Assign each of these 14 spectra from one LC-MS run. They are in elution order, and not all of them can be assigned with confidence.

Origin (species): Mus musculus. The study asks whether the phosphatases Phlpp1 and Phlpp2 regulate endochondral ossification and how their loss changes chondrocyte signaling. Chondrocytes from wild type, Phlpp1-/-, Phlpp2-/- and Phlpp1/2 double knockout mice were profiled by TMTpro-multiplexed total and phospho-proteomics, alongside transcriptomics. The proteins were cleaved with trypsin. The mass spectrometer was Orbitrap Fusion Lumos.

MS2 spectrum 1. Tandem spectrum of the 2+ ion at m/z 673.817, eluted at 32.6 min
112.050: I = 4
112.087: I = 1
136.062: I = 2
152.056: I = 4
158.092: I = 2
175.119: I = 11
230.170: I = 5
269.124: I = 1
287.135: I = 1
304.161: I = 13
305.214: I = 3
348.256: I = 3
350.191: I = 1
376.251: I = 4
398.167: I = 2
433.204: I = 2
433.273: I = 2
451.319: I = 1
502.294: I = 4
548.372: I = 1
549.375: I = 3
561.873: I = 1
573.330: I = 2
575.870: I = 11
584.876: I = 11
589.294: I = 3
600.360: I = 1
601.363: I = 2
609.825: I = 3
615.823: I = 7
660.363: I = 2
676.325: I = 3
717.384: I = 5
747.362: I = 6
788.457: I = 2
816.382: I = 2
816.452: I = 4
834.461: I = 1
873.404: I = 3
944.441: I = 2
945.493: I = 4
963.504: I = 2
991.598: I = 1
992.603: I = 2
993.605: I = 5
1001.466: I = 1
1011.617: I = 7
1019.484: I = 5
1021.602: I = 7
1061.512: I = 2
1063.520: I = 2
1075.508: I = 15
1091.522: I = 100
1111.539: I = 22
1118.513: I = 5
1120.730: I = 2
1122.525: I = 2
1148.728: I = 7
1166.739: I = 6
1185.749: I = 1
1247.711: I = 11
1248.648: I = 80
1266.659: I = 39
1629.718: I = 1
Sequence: (tmtpro)-AGS(ph)ASGVEER
Posterior probability: 99%
Other possibilities: none
Calculated mass: 1345.6200 Da; Cleavages seen: 8 of 9; Neutral mass: 1345.619 Da
Interpreted peaks: 304.161 y2, 175.119 y1, 747.362 y7, 717.384 b6-98, 376.251 b1, 502.294 b3-98, 945.493 b8-98, 816.452 b7-98, 305.214 intact tag, 348.256 a1, 873.404 y9-98, 589.294 y5, 676.325 y6, 158.092 y1-17, 573.330 b4-98, 433.204 y3, 660.363 b5-98, 433.273 b2, 816.382 y8-98, 287.135 y2-17, 112.087 immonium R-17

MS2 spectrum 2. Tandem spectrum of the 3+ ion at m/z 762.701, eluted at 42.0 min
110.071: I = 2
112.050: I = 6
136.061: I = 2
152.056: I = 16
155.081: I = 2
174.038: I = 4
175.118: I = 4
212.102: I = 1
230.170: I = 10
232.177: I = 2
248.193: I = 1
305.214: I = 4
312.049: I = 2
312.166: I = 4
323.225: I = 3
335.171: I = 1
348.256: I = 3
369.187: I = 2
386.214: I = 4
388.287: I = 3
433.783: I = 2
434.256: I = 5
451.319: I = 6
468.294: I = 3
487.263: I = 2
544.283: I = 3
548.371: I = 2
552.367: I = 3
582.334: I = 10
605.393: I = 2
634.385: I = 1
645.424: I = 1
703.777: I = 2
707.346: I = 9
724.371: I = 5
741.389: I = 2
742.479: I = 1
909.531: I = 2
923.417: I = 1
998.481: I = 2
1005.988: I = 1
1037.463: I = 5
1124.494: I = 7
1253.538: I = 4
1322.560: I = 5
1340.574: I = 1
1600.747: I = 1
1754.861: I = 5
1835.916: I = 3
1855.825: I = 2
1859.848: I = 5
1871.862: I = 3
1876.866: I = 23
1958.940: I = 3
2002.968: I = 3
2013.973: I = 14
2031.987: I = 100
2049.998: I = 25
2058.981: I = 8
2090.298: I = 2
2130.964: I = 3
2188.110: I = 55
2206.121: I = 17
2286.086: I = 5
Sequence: (tmtpro)-EK(tmtpro)S(ph)ESGGSEYGTGPGR
Posterior probability: 99%
Other possibilities: none
Calculated mass: 2285.0822 Da; Cleavages seen: 11 of 15; Neutral mass: 2285.081 Da
Interpreted peaks: 707.346 y7, 1124.494 y12, 2286.086 precursor, 1754.861 y15-98, 1037.463 y11, 1322.560 y14-98, 434.256 b1, 386.214 y4, 305.214 intact tag, 175.118 y1, 1253.538 y13, 312.166 y3-17, 468.294 b3-98^2+, 544.283 y6, 741.389 b9-98^2+, 369.187 y4-17, 433.783 b2^2+, 487.263 y5, 923.417 y9

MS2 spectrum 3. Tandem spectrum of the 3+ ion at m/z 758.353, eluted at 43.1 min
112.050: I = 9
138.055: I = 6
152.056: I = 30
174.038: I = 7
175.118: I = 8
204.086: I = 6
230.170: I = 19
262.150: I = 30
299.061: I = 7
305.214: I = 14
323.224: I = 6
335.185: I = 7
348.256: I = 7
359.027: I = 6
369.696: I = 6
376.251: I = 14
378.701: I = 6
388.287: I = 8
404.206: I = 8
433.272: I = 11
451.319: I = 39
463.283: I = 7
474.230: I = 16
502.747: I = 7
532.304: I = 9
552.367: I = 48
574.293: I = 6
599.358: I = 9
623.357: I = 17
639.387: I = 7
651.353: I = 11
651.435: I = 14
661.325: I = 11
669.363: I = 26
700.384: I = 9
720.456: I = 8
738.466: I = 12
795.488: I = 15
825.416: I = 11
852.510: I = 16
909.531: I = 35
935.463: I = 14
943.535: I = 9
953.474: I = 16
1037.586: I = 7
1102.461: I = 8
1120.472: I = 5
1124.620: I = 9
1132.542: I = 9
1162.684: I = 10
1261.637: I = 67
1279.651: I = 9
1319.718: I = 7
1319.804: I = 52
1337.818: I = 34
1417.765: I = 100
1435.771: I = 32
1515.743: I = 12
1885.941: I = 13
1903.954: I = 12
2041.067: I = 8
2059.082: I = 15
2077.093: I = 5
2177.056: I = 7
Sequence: (tmtpro)-ASS(ph)HSS(ph)QSQGGGSVTK(tmtpro)
Posterior probability: 75%
Other possibilities: (tmtpro)-ASS(ph)HS(ph)SQSQGGGSVTK(tmtpro), 15%; (tmtpro)-ASS(ph)HSSQS(ph)QGGGSVTK(tmtpro), 5%
Neutral mass: 2272.037 Da
Interpreted peaks under the best match: 552.367 y2, 451.319 y1, 909.531 y7, 669.363 b4-98, 852.510 y6, 795.488 y5, 305.214 intact tag, 376.251 b1, 651.435 y3, 738.466 y4, 532.304 b3-98, 1124.620 y9, 720.456 y4-18, 1037.586 y8, 335.185 b4-98^2+, 348.256 a1, 463.283 b2, 378.701 b5-98^2+

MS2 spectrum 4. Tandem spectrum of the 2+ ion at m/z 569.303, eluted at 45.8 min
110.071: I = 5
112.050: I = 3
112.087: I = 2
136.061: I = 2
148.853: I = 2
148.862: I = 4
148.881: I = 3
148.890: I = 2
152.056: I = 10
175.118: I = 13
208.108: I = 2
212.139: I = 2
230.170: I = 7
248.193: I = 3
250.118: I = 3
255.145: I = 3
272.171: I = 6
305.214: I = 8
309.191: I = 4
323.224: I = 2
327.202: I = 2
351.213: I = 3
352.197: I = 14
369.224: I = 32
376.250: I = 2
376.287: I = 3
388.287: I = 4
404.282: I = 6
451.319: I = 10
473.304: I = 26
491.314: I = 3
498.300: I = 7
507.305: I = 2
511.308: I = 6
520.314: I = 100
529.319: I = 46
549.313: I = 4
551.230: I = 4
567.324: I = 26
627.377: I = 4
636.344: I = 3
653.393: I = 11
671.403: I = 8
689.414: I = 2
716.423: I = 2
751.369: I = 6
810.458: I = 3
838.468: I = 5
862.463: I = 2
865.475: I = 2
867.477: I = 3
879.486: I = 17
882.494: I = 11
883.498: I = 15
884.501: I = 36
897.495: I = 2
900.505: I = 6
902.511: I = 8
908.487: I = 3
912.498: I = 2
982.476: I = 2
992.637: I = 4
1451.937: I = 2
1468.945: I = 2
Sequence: (tmtpro)-VS(ph)PTPPR
Posterior probability: 98%
Other possibilities: none
Calculated mass: 1136.5916 Da; Cleavages seen: 5 of 6; Neutral mass: 1136.591 Da
Interpreted peaks: 520.314 precursor-98^2+, 369.224 y3, 473.304 b2-98, 567.324 y5, 352.197 y3-17, 175.118 y1, 305.214 intact tag, 671.403 b4-98, 272.171 y2, 404.282 b1, 751.369 b4-18, 549.313 y5-18, 255.145 y2-17, 376.287 a1, 351.213 y3-18, 636.344 y6-98, 112.087 immonium R-17

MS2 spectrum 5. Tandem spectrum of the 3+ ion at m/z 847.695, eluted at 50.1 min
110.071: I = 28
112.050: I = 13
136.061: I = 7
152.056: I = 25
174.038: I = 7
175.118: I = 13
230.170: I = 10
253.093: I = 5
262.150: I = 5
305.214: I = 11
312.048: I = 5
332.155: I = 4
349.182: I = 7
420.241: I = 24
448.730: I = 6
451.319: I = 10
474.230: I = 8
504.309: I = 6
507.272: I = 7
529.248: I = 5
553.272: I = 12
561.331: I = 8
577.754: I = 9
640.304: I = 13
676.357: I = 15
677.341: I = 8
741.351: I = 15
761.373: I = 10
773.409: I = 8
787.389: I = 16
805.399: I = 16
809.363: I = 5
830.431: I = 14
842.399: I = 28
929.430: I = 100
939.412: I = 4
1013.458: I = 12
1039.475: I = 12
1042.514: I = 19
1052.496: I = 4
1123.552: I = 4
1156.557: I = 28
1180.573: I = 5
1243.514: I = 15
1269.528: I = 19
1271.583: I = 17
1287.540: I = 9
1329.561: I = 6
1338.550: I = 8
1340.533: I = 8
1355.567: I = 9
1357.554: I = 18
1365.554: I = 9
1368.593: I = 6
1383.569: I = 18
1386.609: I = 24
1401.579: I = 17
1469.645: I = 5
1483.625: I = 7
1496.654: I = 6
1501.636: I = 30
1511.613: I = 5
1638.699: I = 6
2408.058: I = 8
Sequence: (tmtpro)-DSTS(ph)QHDDDNISTTSGFSSR
Posterior probability: 60%
Other possibilities: (tmtpro)-DST(ph)SQHDDDNISTTSGFSSR, 35%
Neutral mass: 2540.063 Da
Interpreted peaks under the best match: 929.430 y9, 1501.636 y14, 842.399 y8, 110.071 immonium H, 1156.557 y11, 1386.609 y13, 420.241 b1, 1042.514 y10, 1401.579 b10-98, 1271.583 y12, 805.399 b5-98, 741.351 y7, 175.118 y1, 640.304 y6, 553.272 y5, 305.214 intact tag, 1287.540 b9-98, 677.341 b4-98, 507.272 b2, 1483.625 y14-18, 349.182 y3, 1368.593 y13-18, 1638.699 y15, 262.150 y2, 529.248 b7-98^2+, 253.093 int HD, 332.155 y3-17

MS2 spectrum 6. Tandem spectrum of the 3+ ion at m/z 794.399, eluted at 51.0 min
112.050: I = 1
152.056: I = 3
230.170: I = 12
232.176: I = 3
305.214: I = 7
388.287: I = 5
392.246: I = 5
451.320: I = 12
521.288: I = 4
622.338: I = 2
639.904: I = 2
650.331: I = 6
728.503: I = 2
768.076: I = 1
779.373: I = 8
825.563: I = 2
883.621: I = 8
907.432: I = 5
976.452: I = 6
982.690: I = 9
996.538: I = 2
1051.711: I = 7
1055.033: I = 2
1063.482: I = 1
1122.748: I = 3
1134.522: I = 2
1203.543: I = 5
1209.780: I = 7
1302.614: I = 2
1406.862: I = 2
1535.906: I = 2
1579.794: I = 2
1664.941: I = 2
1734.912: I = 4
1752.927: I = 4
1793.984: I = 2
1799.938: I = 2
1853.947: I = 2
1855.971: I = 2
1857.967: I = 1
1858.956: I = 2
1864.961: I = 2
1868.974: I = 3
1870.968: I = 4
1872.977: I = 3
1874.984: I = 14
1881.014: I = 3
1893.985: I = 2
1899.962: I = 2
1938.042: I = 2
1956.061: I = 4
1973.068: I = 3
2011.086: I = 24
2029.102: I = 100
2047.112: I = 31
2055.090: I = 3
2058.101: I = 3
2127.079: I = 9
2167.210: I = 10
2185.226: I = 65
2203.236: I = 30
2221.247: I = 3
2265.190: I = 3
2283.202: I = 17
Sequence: (tmtpro)-SEEEQS(ph)SAS(ph)VK(tmtpro)K(tmtpro)
Posterior probability: 95%
Other possibilities: none
Calculated mass: 2380.1746 Da; Cleavages seen: 8 of 11; Neutral mass: 2380.175 Da
Interpreted peaks: 451.320 y1, 982.690 y3, 779.373 b4, 883.621 y2, 305.214 intact tag, 1051.711 y4-98, 1209.780 y6-98, 976.452 b6-98, 650.331 b3, 907.432 b5, 392.246 b1, 521.288 b2, 1122.748 y5-98, 1134.522 b8-98, 622.338 a3, 1063.482 b7-98

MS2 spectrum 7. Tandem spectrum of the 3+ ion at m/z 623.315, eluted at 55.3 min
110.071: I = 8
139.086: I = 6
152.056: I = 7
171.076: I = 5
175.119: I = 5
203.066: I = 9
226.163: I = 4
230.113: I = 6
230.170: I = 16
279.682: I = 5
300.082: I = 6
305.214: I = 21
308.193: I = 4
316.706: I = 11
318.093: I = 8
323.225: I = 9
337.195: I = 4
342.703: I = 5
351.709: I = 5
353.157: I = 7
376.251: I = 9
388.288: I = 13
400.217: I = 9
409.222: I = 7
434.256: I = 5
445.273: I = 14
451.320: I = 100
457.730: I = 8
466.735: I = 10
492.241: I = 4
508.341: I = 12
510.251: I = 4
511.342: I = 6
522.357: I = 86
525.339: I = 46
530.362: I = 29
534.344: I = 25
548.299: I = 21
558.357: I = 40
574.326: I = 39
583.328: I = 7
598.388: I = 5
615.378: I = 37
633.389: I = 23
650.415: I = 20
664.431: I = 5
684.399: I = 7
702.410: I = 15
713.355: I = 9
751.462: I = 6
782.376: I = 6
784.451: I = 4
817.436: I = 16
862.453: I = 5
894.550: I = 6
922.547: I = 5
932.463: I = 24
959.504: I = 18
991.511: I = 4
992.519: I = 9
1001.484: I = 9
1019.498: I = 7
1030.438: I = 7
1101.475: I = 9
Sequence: (tmtpro)-AS(ph)LGSDDSTQAK(tmtpro)
Posterior probability: 99%
Other possibilities: none
Calculated mass: 1866.9221 Da; Cleavages seen: 7 of 11; Neutral mass: 1866.923 Da
Interpreted peaks: 451.320 y1, 522.357 y2, 558.357 b3-98, 615.378 b4-98, 932.463 b7-98, 633.389 y3-17, 305.214 intact tag, 650.415 y3, 817.436 b6-98, 702.410 b5-98, 445.273 b2-98, 713.355 b4, 376.251 b1, 203.066 int SD, 318.093 int SDD, 1019.498 b8-98, 1030.438 b7, 230.113 int TQ, 782.376 b5-18, 300.082 int SDD-18, 751.462 y4, 226.163 y1^2+

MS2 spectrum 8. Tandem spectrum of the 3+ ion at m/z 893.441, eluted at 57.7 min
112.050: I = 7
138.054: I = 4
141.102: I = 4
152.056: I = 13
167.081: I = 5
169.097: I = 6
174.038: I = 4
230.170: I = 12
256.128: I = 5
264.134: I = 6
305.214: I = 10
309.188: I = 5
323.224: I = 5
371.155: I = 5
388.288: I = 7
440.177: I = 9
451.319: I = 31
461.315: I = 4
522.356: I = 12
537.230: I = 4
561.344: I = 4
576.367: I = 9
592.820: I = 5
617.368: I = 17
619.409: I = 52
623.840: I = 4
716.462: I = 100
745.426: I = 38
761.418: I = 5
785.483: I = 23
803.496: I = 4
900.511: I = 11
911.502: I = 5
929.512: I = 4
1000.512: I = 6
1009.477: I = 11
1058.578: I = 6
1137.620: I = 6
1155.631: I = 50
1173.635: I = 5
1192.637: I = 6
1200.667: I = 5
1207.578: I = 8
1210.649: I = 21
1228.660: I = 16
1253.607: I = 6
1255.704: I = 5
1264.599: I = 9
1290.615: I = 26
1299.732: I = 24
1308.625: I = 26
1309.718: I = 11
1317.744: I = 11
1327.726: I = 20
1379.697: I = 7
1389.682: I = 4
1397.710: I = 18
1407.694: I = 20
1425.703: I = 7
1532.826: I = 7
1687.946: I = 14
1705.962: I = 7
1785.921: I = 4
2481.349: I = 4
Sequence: (tmtpro)-RSS(ph)QPSPTTVPASDS(ph)PPAK(tmtpro)
Posterior probability: 40%
Other possibilities: (tmtpro)-RS(ph)SQPSPTTVPASDS(ph)PPAK(tmtpro), 20%; (tmtpro)-RSS(ph)QPSPTTVPAS(ph)DSPPAK(tmtpro), 20%; (tmtpro)-RS(ph)SQPSPTTVPAS(ph)DSPPAK(tmtpro), 10%
Neutral mass: 2677.301 Da
Interpreted peaks under the best match: 716.462 y4, 619.409 y3, 1155.631 y9-98, 745.426 b4-98, 451.319 y1, 1308.625 b9-18, 785.483 y5-98, 1327.726 b10-98, 1407.694 b10-18, 1397.710 a10, 617.368 b3-98, 1228.660 b9-98, 522.356 y2, 1009.477 b6-18, 900.511 y6-98, 305.214 intact tag, 1207.578 b8-18, 1425.703 b10, 169.097 int PA, 1253.607 y9, 1058.578 y8-98, 371.155 int PASD, 309.188 b3-98^2+, 256.128 int PAS, 929.512 b6-98, 461.315 b1, 141.102 int PA-28

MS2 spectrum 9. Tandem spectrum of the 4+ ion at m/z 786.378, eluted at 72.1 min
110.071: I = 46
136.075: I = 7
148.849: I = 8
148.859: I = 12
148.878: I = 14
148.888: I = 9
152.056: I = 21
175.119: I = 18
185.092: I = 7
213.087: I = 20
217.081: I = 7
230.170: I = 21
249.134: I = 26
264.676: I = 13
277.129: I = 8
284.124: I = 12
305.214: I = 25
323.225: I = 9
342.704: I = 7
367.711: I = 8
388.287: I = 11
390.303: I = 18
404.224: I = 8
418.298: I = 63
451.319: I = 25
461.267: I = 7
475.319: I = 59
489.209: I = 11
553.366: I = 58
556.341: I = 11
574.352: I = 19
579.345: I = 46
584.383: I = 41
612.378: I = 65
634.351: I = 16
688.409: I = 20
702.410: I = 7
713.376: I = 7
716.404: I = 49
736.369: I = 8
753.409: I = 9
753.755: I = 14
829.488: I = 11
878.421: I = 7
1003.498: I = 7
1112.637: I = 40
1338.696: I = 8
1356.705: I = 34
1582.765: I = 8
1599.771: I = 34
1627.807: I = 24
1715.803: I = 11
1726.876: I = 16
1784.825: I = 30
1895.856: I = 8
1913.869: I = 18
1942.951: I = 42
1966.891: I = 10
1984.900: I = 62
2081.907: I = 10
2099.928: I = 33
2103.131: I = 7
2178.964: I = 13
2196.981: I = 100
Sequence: (tmtpro)-SS(ph)IQEDGVSEVSDK(tmtpro)DEDSLASTR
Posterior probability: 55%
Other possibilities: (tmtpro)-S(ph)SIQEDGVSEVSDK(tmtpro)DEDSLASTR, 30%
Neutral mass: 3141.483 Da
Interpreted peaks under the best match: 1942.951 y15, 305.214 intact tag, 1627.807 y12, 574.352 b3-98, 175.119 y1, 634.351 y6, 1726.876 y13, 1003.498 b7-98, 713.376 y10^2+, 878.421 y8, 461.267 b2-98, 702.410 b4-98

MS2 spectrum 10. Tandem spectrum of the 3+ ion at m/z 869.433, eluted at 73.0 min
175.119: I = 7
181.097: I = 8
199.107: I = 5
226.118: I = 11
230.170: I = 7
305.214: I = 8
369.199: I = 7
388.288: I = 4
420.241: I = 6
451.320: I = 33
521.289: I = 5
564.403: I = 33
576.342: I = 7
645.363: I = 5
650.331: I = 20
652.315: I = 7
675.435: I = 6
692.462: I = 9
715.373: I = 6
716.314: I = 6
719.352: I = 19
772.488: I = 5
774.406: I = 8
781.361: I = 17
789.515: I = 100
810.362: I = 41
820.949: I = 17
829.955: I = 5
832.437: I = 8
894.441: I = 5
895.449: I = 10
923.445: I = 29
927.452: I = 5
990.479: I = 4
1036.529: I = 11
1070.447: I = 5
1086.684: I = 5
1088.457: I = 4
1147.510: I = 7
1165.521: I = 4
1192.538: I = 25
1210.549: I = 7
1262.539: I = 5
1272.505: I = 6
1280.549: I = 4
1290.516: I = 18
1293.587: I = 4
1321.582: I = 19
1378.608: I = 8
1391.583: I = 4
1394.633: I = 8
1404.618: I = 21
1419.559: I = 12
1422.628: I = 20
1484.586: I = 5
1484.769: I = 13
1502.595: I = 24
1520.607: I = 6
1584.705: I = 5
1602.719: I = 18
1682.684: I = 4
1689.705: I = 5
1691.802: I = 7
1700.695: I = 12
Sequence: (tmtpro)-RDS(ph)ESESDETPTVPQLK(tmtpro)
Posterior probability: 85%
Other possibilities: (tmtpro)-RDSES(ph)ESDETPTVPQLK(tmtpro), 15%
Calculated mass: 2605.2770 Da; Cleavages seen: 9 of 16; Neutral mass: 2605.277 Da
Interpreted peaks under the best match: 789.515 y4, 451.320 y1, 564.403 y2, 1192.538 b8-98, 1502.595 b10-18, 1422.628 b10-98, 1321.582 b9-98, 1290.516 b8, 1419.559 b9, 1700.695 b12-18, 226.118 int PQ, 692.462 y3, 305.214 intact tag, 181.097 int TP-18, 774.406 b4-98, 576.342 b2, 1520.607 b10, 675.435 y3-17, 1272.505 b8-18, 645.363 b3-98, 772.488 y4-17, 1086.684 y7, 199.107 int TP, 1070.447 b6-18, 1088.457 b6, 990.479 b6-98

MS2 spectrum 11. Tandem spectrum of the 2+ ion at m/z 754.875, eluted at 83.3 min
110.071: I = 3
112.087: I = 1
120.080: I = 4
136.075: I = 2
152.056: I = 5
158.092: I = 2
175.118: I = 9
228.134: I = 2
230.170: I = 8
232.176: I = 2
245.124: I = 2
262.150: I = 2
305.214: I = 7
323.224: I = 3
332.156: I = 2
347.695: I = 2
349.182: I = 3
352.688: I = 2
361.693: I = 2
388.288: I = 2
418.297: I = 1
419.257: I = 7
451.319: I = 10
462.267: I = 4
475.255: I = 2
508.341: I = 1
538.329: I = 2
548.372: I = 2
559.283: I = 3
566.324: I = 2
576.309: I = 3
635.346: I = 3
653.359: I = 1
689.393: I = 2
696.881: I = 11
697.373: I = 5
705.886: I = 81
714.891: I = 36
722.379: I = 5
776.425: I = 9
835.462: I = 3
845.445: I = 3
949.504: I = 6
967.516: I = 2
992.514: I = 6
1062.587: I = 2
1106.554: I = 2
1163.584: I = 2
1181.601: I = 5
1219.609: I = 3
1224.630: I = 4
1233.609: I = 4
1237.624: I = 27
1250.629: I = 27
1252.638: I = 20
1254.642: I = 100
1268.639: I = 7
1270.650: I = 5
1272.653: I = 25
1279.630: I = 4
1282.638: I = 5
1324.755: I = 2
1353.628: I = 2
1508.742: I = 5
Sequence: (tmtpro)-NFS(ph)SLNLSSR
Posterior probability: 70%
Other possibilities: (tmtpro)-NFSS(ph)LNLSSR, 30%
Neutral mass: 1507.735 Da
Interpreted peaks under the best match: 705.886 precursor-98^2+, 175.118 y1, 776.425 y7, 419.257 b1, 305.214 intact tag, 949.504 b6-98, 992.514 y9-98, 722.379 b4-98, 1508.742 precursor, 120.080 immonium F, 462.267 y4, 635.346 b3-98, 559.283 y5-17, 845.445 y8-98, 576.309 y5, 349.182 y3, 835.462 b5-98, 245.124 y2-17, 332.156 y3-17, 538.329 a2, 158.092 y1-17, 262.150 y2, 689.393 y6, 566.324 b2, 1062.587 b7-98, 112.087 immonium R-17

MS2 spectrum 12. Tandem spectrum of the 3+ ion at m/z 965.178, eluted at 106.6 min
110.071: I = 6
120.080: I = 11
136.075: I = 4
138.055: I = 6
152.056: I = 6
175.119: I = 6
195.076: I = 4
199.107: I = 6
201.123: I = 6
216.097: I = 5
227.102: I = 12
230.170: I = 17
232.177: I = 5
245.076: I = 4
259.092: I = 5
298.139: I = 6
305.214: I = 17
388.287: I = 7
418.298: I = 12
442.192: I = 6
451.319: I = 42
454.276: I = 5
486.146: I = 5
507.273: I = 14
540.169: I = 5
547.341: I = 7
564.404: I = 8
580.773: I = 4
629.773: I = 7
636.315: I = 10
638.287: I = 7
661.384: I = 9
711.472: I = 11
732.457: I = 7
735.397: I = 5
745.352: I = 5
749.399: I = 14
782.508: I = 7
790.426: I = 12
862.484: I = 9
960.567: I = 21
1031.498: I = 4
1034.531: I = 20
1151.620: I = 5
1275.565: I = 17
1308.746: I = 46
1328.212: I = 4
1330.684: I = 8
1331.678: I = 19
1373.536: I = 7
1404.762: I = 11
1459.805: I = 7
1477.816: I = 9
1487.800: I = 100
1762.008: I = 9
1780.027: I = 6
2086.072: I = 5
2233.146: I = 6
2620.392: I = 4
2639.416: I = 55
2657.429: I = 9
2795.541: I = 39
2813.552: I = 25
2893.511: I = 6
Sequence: (tmtpro)-SDELLGDLTRT(ph)PPSSSAAFLK(tmtpro)
Posterior probability: 70%
Other possibilities: (tmtpro)-SDELLGDLTRTPPSS(ph)SAAFLK(tmtpro), 10%; (tmtpro)-SDELLGDLTRTPPSSS(ph)AAFLK(tmtpro), 10%; (tmtpro)-SDELLGDLTRTPPS(ph)SSAAFLK(tmtpro), 10%
Neutral mass: 2892.512 Da
Interpreted peaks under the best match: 1487.800 b11-98, 1308.746 y10, 451.319 y1, 1034.531 b7, 305.214 intact tag, 507.273 b2, 749.399 b4, 120.080 immonium F, 711.472 y3, 1404.762 b10, 636.315 b3, 862.484 b5, 1762.008 y14-98, 564.404 y2, 782.508 y4, 2893.511 precursor

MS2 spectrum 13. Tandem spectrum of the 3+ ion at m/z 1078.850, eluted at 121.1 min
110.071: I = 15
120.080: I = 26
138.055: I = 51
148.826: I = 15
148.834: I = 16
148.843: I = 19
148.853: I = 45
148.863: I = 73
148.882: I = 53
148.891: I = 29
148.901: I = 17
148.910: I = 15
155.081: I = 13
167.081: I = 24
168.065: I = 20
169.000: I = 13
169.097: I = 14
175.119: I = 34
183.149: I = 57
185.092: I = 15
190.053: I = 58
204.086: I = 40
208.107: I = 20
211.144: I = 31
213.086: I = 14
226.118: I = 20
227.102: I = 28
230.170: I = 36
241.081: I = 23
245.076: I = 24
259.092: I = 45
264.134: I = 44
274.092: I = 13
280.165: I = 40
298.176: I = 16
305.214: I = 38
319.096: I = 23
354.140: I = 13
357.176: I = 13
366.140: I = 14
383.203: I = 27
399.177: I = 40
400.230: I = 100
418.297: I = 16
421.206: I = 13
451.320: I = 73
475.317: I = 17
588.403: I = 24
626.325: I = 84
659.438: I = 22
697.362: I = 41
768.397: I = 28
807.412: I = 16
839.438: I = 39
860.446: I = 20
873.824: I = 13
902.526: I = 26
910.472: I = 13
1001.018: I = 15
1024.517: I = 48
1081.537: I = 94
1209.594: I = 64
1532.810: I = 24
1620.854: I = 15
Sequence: (ac)-M(ox)EEPLS(ph)PPPESGLLSPLLQGGGAAAAPEPGAR
Posterior probability: 80%
Other possibilities: (ac)-M(ox)EEPLSPPPESGLLS(ph)PLLQGGGAAAAPEPGAR, 5%
Neutral mass: 3233.528 Da
Interpreted peaks under the best match: 400.230 y4, 1081.537 y13, 626.325 y6, 1209.594 y14, 190.053 b1, 1024.517 y12, 697.362 y7, 280.165 int LSP-18, 839.438 y9, 175.119 y1, 768.397 y8, 383.203 y4-17, 1532.810 y17, 319.096 b2, 226.118 int PGA, 298.176 int LSP, 421.206 int PPPE, 910.472 y10

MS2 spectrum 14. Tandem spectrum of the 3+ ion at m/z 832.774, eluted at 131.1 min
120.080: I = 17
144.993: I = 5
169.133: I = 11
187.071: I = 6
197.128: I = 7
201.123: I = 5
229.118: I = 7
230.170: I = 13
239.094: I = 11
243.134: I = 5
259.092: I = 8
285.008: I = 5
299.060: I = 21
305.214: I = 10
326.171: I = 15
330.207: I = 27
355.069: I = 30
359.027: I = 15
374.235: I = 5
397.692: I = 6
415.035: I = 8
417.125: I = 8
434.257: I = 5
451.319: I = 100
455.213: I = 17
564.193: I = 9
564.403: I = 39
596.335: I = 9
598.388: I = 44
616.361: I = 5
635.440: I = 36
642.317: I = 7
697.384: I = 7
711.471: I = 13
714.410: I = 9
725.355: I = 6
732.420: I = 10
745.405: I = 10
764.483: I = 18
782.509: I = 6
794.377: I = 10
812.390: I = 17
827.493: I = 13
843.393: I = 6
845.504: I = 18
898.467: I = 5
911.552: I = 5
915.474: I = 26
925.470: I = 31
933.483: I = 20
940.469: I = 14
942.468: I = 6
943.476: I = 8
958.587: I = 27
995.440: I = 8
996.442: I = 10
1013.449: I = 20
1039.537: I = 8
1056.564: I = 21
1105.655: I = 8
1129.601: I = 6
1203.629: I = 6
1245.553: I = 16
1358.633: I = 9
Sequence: (tmtpro)-S(ph)GITSLLFGEDDLEALK(tmtpro)
Posterior probability: 98%
Other possibilities: none
Calculated mass: 2495.3057 Da; Cleavages seen: 8 of 16; Neutral mass: 2495.300 Da
Interpreted peaks: 451.319 y1, 564.403 y2, 635.440 y3, 925.470 b6-18, 958.587 b7-98, 1056.564 b7, 764.483 y4, 845.504 b6-98, 812.390 b5-18, 120.080 immonium F, 305.214 intact tag, 732.420 b5-98, 943.476 b6, 1105.655 b8-98, 417.125 int GEDD, 642.317 b3, 229.118 int DL, 725.355 b4-18, 1203.629 b8, 187.071 int GE, 374.235 y4-17^2+, 243.134 int LE, 201.123 int SL